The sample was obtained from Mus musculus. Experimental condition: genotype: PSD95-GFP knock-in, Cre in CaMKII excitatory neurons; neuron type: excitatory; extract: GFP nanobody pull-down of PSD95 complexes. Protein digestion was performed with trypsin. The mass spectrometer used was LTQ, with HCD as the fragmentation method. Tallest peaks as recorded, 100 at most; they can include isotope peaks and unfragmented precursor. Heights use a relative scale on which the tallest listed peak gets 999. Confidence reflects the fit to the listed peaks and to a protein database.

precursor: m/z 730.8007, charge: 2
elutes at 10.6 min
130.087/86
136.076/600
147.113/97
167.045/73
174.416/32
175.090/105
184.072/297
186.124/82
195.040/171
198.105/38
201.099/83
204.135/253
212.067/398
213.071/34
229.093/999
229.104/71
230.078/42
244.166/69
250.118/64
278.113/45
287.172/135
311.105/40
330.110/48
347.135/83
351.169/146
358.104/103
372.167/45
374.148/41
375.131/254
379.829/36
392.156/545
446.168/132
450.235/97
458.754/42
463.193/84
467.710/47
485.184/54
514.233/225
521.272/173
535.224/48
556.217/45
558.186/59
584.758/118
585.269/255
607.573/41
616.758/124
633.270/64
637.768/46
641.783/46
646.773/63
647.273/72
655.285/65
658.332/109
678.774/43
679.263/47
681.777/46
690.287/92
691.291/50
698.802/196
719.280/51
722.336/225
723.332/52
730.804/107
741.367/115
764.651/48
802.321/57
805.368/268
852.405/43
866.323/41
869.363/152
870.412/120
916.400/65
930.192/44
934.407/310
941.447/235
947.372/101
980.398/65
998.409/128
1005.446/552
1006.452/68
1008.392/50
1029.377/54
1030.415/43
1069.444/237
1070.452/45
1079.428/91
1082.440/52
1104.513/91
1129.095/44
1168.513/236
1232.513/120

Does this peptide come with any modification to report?
Yes, as follows: oxidation on M6 and oxidation on M10.

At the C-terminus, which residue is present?
Residue: lysine (K).

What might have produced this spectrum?
NNYAEM[Oxidation]HAYM[Oxidation]GK - very high, 99%

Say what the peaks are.
229.093: b2
136.076: immonium Y
1005.446: y9-CH4SO
392.156: b3
212.067: b2-NH3
934.407: y8-CH4SO
805.368: y7-CH4SO
585.269: y5
375.131: b3-NH3
204.135: y2
1069.444: y9
1168.513: y10-CH4SO
514.233: y4
722.336: y6
698.802: precursor-CH4SO²⁺
521.272: y5-CH4SO
869.363: y7
351.169: y3
287.172: y3-CH4SO
446.168: b4-NH3
998.409: y8
616.758: y10²⁺
1232.513: y10
584.758: y10-CH4SO²⁺
658.332: y6-CH4SO
730.804: precursor²⁺
947.372: b8
147.113: y1
450.235: y4-CH4SO
130.087: y1-NH3
463.193: b4
201.099: a2
186.124: y2-H2O
1006.452: y9-CH4SO+i
980.398: y8-H2O
250.118: int NY-CO
485.184: int AEM[Oxidation]H
535.224: y9²⁺
278.113: int NY
1070.452: y9+i
372.167: int HAY
374.148: b3-H2O
311.105: int YM[Oxidation]
213.071: b2-NH3+i